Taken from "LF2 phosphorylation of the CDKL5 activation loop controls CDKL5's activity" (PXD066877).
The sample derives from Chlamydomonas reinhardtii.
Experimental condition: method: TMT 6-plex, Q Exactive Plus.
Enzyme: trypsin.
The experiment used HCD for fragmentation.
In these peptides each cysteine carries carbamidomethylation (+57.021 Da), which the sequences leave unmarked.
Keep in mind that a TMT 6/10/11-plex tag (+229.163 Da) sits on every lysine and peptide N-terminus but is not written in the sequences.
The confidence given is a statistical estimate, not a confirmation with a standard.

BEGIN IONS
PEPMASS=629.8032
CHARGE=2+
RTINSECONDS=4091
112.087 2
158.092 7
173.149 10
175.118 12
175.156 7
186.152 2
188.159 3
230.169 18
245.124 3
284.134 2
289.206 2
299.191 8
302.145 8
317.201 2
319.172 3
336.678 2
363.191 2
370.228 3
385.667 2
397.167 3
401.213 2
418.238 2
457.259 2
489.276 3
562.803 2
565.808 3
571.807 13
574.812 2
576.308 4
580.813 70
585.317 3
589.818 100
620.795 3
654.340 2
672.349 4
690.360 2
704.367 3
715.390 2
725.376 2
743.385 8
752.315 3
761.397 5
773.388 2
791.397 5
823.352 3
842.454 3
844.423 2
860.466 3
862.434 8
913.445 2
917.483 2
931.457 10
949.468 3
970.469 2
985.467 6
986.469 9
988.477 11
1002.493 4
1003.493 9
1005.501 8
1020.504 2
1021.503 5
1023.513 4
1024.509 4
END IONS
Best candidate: S(+79.97)ASQSAVGSR
Match probability: 99%
Other candidates: -
Modifications: phosphorylation on S1 | Formula: C44[13C]4H85N15[15N]O21P | Monoisotopic mass: 1257.5917 Da | Error: +0.1 ppm | Share of listed intensity explained: 42% | Bond coverage: 8 of 9 | Source protein: PF6 protein (CHLRE_10g434400v5, Q9ATK5) | Protein positions: 2234-2243 | Protein's organism: Chlamydomonas reinhardtii | Precursor neutral mass: 1257.592 Da | Order taken from the database: G8-S9
Ion assignments: 112.087 [imm(R-NH3)], 158.092 [y1-NH3], 175.118 [y1], 230.169 [cleaved tag], 245.124 [y2-NH3], 302.145 [y3-NH3], 319.172 [y3], 370.228 [b2-H3PO4], 397.167 [b1], 401.213 [y4-NH3], 418.238 [y4], 457.259 [b3-H3PO4], 489.276 [y5], 576.308 [y6], 580.813 [precursor-H3PO4²⁺], 585.317 [b4-H3PO4], 620.795 [precursor-H2O²⁺], 672.349 [b5-H3PO4], 704.367 [y7], 743.385 [b6-H3PO4], 752.315 [b5-H2O], 773.388 [y8-H2O], 791.397 [y8], 823.352 [b6-H2O], 842.454 [b7-H3PO4], 844.423 [y9-H2O], 862.434 [y9]